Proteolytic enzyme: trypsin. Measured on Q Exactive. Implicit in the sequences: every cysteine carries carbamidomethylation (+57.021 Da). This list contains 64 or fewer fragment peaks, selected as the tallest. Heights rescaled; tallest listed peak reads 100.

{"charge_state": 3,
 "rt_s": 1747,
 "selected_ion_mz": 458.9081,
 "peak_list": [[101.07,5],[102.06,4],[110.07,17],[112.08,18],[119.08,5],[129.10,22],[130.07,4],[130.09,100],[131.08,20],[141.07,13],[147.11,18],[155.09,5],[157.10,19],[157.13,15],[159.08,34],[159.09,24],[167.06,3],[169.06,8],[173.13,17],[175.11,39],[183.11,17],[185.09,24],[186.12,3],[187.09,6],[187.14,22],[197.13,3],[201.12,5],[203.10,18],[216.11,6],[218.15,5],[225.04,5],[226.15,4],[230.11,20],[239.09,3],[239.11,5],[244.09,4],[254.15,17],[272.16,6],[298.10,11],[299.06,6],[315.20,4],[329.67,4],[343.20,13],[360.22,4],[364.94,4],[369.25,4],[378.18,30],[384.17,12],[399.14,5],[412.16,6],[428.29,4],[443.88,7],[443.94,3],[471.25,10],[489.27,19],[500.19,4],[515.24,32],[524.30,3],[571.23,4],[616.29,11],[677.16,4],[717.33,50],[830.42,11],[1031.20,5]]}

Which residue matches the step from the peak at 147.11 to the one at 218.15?
Spacing 71.04 -> alanine (A), residue mass 71.04.

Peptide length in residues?
Residues: 13.

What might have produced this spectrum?
TTLSAAITTHCAK
How sure: 0.99
Other candidates: none

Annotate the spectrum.
147.11 = y(1), 218.15 = y(2), 378.18 = y(3), 515.24 = y(4), 616.29 = y(5), 717.33 = y(6), 830.42 = y(7), 203.10 = b(2), 129.10 = y(1)-H2O, 130.09 = y(1)-NH3, 201.12 = y(2)-NH3, 185.09 = b(2)-H2O, 175.11 = a(2), 131.08 = SA-CO internal, 141.07 = SA-H2O internal, 159.08 = SA internal, 230.11 = SAA internal, 239.11 = TH internal, 254.15 = LSA-H2O internal, 272.16 = LSA internal, 298.10 = HC internal, 343.20 = LSAA internal, 399.14 = THC internal, 110.07 = imm(H)

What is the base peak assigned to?
Peak at m/z 130.09, assigned y(1)-NH3: the last residue (K), charge 1+ after loss of ammonia.